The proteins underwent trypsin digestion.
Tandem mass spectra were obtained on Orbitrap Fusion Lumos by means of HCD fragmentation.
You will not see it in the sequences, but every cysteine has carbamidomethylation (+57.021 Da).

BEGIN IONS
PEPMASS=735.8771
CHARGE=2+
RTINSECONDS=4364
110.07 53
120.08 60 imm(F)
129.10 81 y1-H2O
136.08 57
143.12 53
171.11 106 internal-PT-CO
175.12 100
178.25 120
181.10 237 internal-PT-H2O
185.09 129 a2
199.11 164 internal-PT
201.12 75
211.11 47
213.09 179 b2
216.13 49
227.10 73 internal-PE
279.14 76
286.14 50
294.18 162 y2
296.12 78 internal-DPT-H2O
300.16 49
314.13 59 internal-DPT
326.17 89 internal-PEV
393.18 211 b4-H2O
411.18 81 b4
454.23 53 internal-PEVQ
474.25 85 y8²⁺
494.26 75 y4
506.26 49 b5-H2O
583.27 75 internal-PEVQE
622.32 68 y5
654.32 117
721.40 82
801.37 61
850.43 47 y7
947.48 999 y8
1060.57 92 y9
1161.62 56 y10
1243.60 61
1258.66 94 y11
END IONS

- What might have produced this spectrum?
  PDPTIPEVQEAFK [confident]

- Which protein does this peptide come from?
  Glutamate synthase (NADPH) GltB2 subunit (Moth_1179, Q2RJ96), residues 254 to 266; it is shared, with other genes numbering 3.

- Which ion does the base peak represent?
  The peak at m/z 947.48 is y8: the last 8 residues (PEVQEAFK), charge 1+.

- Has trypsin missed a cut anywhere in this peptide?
  Zero.

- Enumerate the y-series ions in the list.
  y2, y4, y5, y7, y8, y9, y10 and y11.